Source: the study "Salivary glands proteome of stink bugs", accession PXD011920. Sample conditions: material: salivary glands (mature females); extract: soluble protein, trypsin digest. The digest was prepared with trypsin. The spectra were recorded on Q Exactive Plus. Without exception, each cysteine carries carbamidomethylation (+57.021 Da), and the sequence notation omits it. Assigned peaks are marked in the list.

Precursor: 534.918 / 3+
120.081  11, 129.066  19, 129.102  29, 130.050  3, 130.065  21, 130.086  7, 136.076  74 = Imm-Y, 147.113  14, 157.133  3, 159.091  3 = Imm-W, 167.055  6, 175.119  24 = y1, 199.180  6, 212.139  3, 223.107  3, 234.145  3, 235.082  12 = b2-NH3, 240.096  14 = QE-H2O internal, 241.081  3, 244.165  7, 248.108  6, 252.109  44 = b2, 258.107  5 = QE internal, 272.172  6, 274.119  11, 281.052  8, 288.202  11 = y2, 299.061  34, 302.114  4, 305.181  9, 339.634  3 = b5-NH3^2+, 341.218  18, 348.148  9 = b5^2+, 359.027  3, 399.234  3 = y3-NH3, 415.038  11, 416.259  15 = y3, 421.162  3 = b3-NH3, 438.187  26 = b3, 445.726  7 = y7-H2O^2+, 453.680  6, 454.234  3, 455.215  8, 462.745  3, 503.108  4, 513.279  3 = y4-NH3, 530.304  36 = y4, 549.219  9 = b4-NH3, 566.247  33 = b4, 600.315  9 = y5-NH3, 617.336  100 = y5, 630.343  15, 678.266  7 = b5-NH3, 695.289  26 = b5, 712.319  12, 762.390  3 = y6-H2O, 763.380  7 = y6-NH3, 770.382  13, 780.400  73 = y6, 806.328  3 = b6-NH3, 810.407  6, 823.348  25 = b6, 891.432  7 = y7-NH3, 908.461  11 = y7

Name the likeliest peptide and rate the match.
NHWQEQYSNQIR, confident

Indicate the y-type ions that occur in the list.
y1, y2, y3, y4, y5, y6 and y7.

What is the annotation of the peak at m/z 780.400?
The signal at m/z 780.400 is annotated y6: the last 6 residues (YSNQIR), charge 1+.

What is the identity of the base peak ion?
m/z 617.336 = y5; the last 5 residues (SNQIR), charge 1+.

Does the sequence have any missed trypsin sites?
The peptide contains none.